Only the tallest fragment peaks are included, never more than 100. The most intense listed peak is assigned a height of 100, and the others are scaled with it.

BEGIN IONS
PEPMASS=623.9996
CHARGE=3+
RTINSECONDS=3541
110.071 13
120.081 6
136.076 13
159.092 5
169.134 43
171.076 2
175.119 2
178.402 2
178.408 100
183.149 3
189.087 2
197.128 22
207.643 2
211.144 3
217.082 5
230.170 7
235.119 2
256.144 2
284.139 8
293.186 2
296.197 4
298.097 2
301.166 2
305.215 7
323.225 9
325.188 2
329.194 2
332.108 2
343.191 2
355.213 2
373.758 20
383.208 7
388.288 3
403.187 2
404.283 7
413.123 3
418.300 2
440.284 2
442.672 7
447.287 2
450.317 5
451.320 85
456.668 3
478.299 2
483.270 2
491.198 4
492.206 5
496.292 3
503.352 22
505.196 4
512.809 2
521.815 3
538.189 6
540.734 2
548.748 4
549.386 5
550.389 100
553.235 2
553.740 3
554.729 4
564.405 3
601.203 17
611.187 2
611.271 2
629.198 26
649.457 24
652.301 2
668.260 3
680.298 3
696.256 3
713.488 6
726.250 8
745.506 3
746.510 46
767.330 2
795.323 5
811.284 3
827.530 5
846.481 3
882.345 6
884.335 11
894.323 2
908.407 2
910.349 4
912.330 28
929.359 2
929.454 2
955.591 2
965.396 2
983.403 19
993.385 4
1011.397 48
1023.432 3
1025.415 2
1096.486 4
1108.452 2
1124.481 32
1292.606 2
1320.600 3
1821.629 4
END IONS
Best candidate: TDDC[Carbamidomethyl]HPWVLPVVK[TMTpro] - 99%
PTMs: carbamidomethylation on C4 and a TMTpro tag on K13
Molecular formula: C79[13C]7H133N19[15N]2O23S
Calculated mass: 1868.9779 Da
Precursor mass error: -0.5 ppm
Taxon: Homo sapiens
Neutral mass: 1868.977 Da
Order not shown by the fragments: T1-D2, C4-H5
Peak labels: y(2) at 550.39; y(1) at 451.32; b(8) at 1011.40; y(4) at 746.51; int. PV-CO at 169.13; b(9) at 1124.48; b(7) at 912.33; b(5) at 629.20; y(3) at 649.46; int. PV at 197.13; y(4)++ at 373.76; a(8) at 983.40; a(5) at 601.20; Imm-H at 110.07; a(7) at 884.34; int. PW at 284.14; b(6) at 726.25; int. PWV at 383.21; intact tag at 305.22; Imm-W at 159.09; b(2) at 217.08; b(8)-H2O at 993.39; int. PVV at 296.20; a(9) at 1096.49; int. DC[Carbamidomethyl]H at 413.12; int. LP-CO at 183.15; b(7)++ at 456.67; b(11) at 1320.60; b(9)-H2O++ at 553.74; int. PWVL at 496.29; int. LP at 211.14; int. C[Carbamidomethyl]H at 298.10; int. HP at 235.12; int. PW-CO at 256.14; a(2) at 189.09; b(10)++ at 611.27; b(7)-H2O at 894.32; a(11) at 1292.61; b(5)-H2O at 611.19; b(3) at 332.11

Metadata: This one is from Homo sapiens. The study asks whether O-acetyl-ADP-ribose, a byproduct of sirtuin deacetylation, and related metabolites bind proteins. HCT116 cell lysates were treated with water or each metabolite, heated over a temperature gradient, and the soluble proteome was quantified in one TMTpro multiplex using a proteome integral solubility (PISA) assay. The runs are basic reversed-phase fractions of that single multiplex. The sample: strain: HCT116; material: cell lysate; extract: soluble fraction after 48-58 °C heat gradient; multiplexed treatments: water control, O-acetyl-ADP-ribose, ADP-ribose, nicotinamide, NAD, AMP (1 mM each). Enzyme used for proteolysis: trypsin. Instrument = Orbitrap Fusion Lumos; fragmentation = HCD.